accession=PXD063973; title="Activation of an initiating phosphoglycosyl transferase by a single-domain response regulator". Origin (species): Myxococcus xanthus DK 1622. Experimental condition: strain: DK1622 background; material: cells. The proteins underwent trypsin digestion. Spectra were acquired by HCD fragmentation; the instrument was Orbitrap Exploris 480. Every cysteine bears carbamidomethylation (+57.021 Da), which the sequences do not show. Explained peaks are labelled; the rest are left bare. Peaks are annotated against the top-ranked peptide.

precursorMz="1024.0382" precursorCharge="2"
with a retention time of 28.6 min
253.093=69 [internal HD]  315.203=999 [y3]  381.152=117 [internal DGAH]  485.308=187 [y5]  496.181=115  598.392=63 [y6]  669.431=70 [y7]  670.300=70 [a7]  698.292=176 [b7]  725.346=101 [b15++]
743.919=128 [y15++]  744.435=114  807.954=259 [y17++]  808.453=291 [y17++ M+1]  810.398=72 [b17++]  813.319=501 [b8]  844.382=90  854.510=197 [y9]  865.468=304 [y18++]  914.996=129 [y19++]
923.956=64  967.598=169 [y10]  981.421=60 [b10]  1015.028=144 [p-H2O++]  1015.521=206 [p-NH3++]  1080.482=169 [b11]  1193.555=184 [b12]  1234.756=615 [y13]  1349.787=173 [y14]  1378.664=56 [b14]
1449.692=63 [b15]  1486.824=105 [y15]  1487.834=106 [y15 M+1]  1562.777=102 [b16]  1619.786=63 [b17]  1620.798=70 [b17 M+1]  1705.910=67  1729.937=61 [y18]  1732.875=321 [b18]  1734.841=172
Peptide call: SMVDGAHDPAVIGQALGLPAK (very strong, 99%)
Mods: none; Elemental formula: C89H147N25O28S; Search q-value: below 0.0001; Order taken from the database: S1-M2, G5-A6, P9-A10, G13-Q14, P19-K21